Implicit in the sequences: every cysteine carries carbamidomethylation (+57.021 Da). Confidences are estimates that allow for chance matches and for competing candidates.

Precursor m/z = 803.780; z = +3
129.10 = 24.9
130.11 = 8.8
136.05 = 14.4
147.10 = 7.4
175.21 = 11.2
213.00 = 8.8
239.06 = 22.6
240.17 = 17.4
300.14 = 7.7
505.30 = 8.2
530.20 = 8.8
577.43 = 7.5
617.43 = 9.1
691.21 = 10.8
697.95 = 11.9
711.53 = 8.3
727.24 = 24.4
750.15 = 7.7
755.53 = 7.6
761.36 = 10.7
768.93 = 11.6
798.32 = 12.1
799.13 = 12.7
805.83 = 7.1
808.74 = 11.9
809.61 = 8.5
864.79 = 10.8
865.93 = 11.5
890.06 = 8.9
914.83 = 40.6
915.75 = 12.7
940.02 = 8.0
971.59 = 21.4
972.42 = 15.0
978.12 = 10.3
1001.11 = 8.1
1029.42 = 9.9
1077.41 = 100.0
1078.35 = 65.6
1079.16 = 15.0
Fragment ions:
ion	m/z
y1	175.21
y13++	727.24
y14++	808.74
y15++	864.79
y16++	914.83
y19++	1077.41
y20+++	761.36
b2++	129.10
b13++	768.93
b2-H2O or y4++	239.06
imm. Y	136.05
First choice: QKPDIVLYPEPVRVLEGETAR
Probability: 0.90
Modified residues: none; Formula: C108H177N29O33; Bond coverage: 8 of 20; Protein match: Titin (TTN, Q8WZ42); Protein positions: 1839-1859; Measured neutral mass: 2408.318 Da; Stretches of unproven order: P3-I5, P9-R13, V14-A20

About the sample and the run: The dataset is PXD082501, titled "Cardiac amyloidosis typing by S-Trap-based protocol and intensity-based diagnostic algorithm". Sample source (organism): Homo sapiens. Experimental condition: material: endomyocardial biopsy, amyloid-rich microdissected area; clinical group: cardiac amyloidosis; extract: S-Trap tryptic digest. The digesting enzyme was trypsin. The peptide ions were fragmented by HCD; the mass spectrometer was Orbitrap Fusion. MS2 resolution: low (0.5 m/z tolerance).